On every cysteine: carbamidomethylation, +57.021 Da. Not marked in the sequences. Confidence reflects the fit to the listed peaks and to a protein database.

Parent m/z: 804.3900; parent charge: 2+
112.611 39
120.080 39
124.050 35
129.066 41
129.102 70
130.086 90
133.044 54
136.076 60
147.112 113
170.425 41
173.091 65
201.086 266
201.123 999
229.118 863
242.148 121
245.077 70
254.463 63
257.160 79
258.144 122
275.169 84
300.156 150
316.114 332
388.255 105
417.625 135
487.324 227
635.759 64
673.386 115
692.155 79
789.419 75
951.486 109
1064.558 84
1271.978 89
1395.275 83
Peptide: DLAEDLYDGQ(+0.98)VLQK
Reliability: 0.99
Modified residues: deamidation on Q10
Chemical formula: C70H110N16O27
Bond coverage: 9 of 13
From protein: Alpha-parvin (PARVA, Q9NVD7)
Location: 118-131
Species: Homo sapiens
Neutral mass: 1606.765 Da
Order not fixed by the main ion series: D1-L2, E4-D5, Y7-D8, G9-Q10
Matched peaks: 201.123 a2, 229.118 b2, 316.114 int. AED, 201.086 int. AE, 487.324 y4, 300.156 b3, 258.144 y2-17, 242.148 int. LQ, 673.386 y6, 147.112 y1, 951.486 y8, 388.255 y3, 130.086 y1-17, 275.169 y2, 1064.558 y9, 257.160 y2-18, 129.102 y1-18, 245.077 int. ED, 173.091 int. AE-28, 136.076 immonium Y

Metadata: The sample originates from Homo sapiens. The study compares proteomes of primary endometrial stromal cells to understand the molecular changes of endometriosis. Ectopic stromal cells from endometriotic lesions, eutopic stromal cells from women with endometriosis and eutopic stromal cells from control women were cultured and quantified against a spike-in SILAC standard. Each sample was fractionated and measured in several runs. Recorded for this sample: material: eutopic endometrial stromal cells; clinical group: control (no endometriosis); method: SILAC spike-in standard, Q Exactive LC-MS/MS. The proteins had been digested by trypsin. MS2 fragmentation method: HCD.